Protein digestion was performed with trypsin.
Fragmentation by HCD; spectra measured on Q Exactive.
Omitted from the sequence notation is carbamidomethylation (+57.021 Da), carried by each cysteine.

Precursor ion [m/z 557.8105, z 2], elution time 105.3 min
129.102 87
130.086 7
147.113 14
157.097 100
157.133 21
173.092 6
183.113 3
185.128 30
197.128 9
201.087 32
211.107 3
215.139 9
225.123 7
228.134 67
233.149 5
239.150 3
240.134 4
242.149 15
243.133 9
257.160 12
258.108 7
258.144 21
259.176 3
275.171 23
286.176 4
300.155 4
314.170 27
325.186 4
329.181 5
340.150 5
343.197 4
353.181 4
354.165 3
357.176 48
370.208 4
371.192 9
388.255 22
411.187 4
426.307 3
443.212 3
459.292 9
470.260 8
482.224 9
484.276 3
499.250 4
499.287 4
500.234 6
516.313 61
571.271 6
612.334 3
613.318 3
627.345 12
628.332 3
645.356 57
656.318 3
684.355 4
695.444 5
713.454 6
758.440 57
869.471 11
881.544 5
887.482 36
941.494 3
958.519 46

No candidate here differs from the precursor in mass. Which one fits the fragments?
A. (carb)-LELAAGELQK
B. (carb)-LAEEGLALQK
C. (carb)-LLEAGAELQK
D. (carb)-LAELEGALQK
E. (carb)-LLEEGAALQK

Option: D; peptide: (carb)-LAELEGALQK.

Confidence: fairly confident, 85%
Explained peaks: a1 (129.10); y1-NH3 (130.09); y1 (147.11); b1 (157.10); internal AL-CO (157.13); internal AE-CO (173.09); internal AL (185.13); internal AE (201.09); internal EL-CO (215.14); internal EL-H2O (225.12); b2 (228.13); internal LQ (242.15); internal EL (243.13); y2-H2O (257.16); internal EGA (258.11); y2-NH3 (258.14); y2 (275.17); internal LEG (300.16); internal AEL (314.17); a3 (329.18); b3 (357.18); internal GALQ (370.21); internal LEGA (371.19); y3 (388.26); internal AELE (443.21); y4 (459.29); b4 (470.26); y5-NH3 (499.29); y5 (516.31); y6-H2O (627.35); y6-NH3 (628.33); y6 (645.36); b6 (656.32); y7 (758.44); y8-H2O (869.47); y8 (887.48); y9-NH3 (941.49); y9 (958.52)